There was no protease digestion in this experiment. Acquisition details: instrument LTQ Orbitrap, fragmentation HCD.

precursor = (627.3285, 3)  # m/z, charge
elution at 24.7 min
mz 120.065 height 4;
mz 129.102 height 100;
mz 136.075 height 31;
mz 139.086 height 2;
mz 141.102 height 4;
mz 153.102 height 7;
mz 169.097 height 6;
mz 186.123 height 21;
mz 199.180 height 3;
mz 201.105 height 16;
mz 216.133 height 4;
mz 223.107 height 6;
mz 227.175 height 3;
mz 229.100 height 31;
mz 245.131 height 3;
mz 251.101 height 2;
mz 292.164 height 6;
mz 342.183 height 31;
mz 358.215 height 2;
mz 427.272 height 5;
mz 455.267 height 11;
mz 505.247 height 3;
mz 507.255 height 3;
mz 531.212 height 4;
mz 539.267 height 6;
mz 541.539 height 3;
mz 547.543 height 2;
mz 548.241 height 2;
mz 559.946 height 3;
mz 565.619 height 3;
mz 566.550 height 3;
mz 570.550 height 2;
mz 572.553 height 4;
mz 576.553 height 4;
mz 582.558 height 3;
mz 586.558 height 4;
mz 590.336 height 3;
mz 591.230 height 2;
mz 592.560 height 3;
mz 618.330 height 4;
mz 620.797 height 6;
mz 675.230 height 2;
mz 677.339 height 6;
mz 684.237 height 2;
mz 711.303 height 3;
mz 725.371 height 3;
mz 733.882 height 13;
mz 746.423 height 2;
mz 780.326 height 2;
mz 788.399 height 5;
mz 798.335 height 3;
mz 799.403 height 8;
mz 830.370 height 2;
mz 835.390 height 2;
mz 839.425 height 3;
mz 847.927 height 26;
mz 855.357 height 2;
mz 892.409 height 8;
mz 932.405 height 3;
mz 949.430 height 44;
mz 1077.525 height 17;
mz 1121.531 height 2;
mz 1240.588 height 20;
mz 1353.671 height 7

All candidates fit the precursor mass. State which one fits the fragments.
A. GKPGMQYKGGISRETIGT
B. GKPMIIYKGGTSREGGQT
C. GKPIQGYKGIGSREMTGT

Option B, GKPMIIYKGGTSREGGQT.

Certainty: near certain, 99%
What each peak is: y1 (120.065) | y8 (835.390) | y9 (892.409) | y10 (949.430) | y11 (1077.525) | y11^2+ (539.267) | y12 (1240.588) | y12^2+ (620.797) | y13 (1353.671) | y13^2+ (677.339) | y14^2+ (733.882) | y15^2+ (799.403) | y16^2+ (847.927) | y16^3+ (565.619) | b2 (186.123) | y10-17 (932.405) | y14-17^2+ (725.371) | b2-17 (169.097) | internal II-28 (199.180) | internal PM-28 (201.105) | internal II (227.175) | internal PM (229.100) | internal MI (245.131) | internal YK (292.164) | internal PMI (342.183) | internal MII (358.215) | internal PMII (455.267) | internal PMIIY (618.330) | internal PMIIYK (746.423) | imm Y (136.075)